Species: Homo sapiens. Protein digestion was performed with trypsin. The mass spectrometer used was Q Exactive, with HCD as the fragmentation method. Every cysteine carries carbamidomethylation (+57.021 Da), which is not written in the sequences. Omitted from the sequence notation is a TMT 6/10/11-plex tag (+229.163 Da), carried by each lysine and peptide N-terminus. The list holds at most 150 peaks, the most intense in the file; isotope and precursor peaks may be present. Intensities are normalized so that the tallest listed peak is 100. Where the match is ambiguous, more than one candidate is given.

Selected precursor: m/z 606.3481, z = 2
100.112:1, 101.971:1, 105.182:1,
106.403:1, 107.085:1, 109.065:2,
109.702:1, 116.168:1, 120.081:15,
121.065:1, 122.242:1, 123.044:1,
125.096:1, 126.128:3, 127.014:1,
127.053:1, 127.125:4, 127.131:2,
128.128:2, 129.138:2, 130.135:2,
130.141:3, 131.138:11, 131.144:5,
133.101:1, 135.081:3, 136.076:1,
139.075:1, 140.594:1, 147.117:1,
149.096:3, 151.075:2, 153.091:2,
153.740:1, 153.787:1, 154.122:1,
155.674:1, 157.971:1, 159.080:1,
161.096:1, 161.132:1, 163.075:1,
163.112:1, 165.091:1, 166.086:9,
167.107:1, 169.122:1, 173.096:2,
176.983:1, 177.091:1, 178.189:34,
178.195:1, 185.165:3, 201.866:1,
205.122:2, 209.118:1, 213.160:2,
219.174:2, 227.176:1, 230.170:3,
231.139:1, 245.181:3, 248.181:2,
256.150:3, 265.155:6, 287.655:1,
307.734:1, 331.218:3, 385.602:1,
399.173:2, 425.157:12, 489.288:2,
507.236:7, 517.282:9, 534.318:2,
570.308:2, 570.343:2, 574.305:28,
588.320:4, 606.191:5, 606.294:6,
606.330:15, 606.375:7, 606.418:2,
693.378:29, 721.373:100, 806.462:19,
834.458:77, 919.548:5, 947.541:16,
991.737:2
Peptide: TGEGFLLVF (0.99)
Modified residues: only the fixed ones | Error: +1.3 ppm | Intensity explained: 68% | Bond coverage: 7 of 8 | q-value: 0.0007 | Protein match: Ras-related protein R-Ras2 (RRAS2, P62070) | Position in protein: 85-93 | Measured neutral mass: 1210.682 Da
Peak annotations: {"120.081": "Imm-F", "126.128": "reporter", "127.125": "reporter", "127.131": "reporter", "128.128": "reporter", "129.138": "reporter", "130.135": "reporter", "130.141": "reporter", "131.138": "reporter", "131.144": "reporter", "166.086": "y1", "185.165": "int LV-CO", "213.160": "int LV", "227.176": "int LL", "230.170": "whole tag", "265.155": "y2", "331.218": "b1", "489.288": "a3", "517.282": "b3", "574.305": "b4", "693.378": "a5", "721.373": "b5", "806.462": "a6", "834.458": "b6", "919.548": "a7", "947.541": "b7"}